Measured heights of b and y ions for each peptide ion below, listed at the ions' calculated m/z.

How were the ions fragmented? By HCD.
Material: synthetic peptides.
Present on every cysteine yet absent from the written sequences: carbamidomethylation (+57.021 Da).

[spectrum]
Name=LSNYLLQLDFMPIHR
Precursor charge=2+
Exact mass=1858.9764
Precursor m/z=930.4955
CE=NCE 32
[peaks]
Mz: 1382.7614 | y: 0.330 | ann: y11
Mz: 1269.6772 | y: 0.820 | ann: y10
Mz: 1156.5931 | y: 1.000 | ann: y9
Mz: 1028.5345 | y: 0.950 | ann: y8
Mz: 915.4506 | y: 0.870 | ann: y7
Mz: 832.4564 | y: 0.070 | ann: b7
Mz: 800.4236 | y: 0.770 | ann: y6
Mz: 704.3978 | y: 0.070 | ann: b6
Mz: 653.3552 | y: 0.240 | ann: y5
Mz: 591.3137 | y: 0.370 | ann: b5
Mz: 578.8002 | y: 0.060 | ann: y9^2
Mz: 522.3147 | y: 0.840 | ann: y4
Mz: 478.2296 | y: 0.610 | ann: b4
Mz: 315.1663 | y: 0.450 | ann: b3
Mz: 312.1779 | y: 0.230 | ann: y2
Mz: 201.1234 | y: 0.070 | ann: b2
Mz: 175.1190 | y: 0.440 | ann: y1

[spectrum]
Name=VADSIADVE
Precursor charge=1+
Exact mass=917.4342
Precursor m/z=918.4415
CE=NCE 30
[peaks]
Mz: 771.3883 | y: 0.059 | ann: b8
Mz: 672.3199 | y: 0.541 | ann: b7
Mz: 557.2930 | y: 0.212 | ann: b6
Mz: 486.2558 | y: 0.506 | ann: b5
Mz: 433.1929 | y: 0.082 | ann: y4
Mz: 373.1718 | y: 1.000 | ann: b4
Mz: 286.1397 | y: 0.871 | ann: b3
Mz: 247.1288 | y: 0.200 | ann: y2
Mz: 171.1128 | y: 0.388 | ann: b2
Mz: 148.0604 | y: 0.035 | ann: y1

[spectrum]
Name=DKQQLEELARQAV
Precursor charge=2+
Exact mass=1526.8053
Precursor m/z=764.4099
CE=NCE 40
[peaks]
Mz: 1284.6907 | y: 0.220 | ann: y11
Mz: 1156.6321 | y: 0.660 | ann: y10
Mz: 1028.5735 | y: 0.940 | ann: y9
Mz: 915.4894 | y: 1.000 | ann: y8
Mz: 786.4468 | y: 0.670 | ann: y7
Mz: 657.4042 | y: 0.570 | ann: y6
Mz: 544.3202 | y: 0.370 | ann: y5
Mz: 500.2463 | y: 0.150 | ann: b4
Mz: 473.2831 | y: 0.240 | ann: y4
Mz: 372.1878 | y: 0.830 | ann: b3
Mz: 244.1292 | y: 0.610 | ann: b2
Mz: 118.0863 | y: 0.100 | ann: y1

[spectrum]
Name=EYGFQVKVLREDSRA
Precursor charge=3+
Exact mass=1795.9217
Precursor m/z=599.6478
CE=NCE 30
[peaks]
Mz: 834.4468 | y: 0.086 | ann: y14^2
Mz: 752.9152 | y: 1.000 | ann: y13^2
Mz: 732.8777 | y: 0.057 | ann: b12^2
Mz: 724.4044 | y: 0.200 | ann: y12^2
Mz: 650.8702 | y: 0.414 | ann: y11^2
Mz: 586.8409 | y: 0.300 | ann: y10^2
Mz: 537.3067 | y: 0.271 | ann: y9^2
Mz: 473.2592 | y: 0.129 | ann: y8^2
Mz: 367.1830 | y: 0.043 | ann: y6^2
Mz: 350.1347 | y: 0.043 | ann: b3
Mz: 333.1881 | y: 0.329 | ann: y3
Mz: 293.1132 | y: 0.057 | ann: b2

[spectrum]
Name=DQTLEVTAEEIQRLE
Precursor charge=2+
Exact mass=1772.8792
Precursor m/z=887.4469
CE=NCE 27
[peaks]
Mz: 1530.8010 | y: 0.010 | ann: y13
Mz: 1429.7533 | y: 0.060 | ann: y12
Mz: 1316.6692 | y: 0.370 | ann: y11
Mz: 1229.5896 | y: 0.020 | ann: b11
Mz: 1187.6266 | y: 0.500 | ann: y10
Mz: 1116.5055 | y: 0.060 | ann: b10
Mz: 1088.5582 | y: 1.000 | ann: y9
Mz: 987.5106 | y: 0.540 | ann: y8
Mz: 916.4734 | y: 0.440 | ann: y7
Mz: 858.4203 | y: 0.060 | ann: b8
Mz: 787.4308 | y: 0.330 | ann: y6
Mz: 765.9041 | y: 0.010 | ann: y13^2
Mz: 757.3783 | y: 0.160 | ann: b13^2
Mz: 686.3356 | y: 0.240 | ann: b6
Mz: 658.3882 | y: 0.230 | ann: y5
Mz: 587.2672 | y: 0.420 | ann: b5
Mz: 545.3042 | y: 0.400 | ann: y4
Mz: 458.2245 | y: 0.200 | ann: b4
Mz: 417.2456 | y: 0.400 | ann: y3
Mz: 345.1405 | y: 0.550 | ann: b3
Mz: 261.1445 | y: 0.100 | ann: y2
Mz: 244.0928 | y: 0.580 | ann: b2
Mz: 148.0604 | y: 0.030 | ann: y1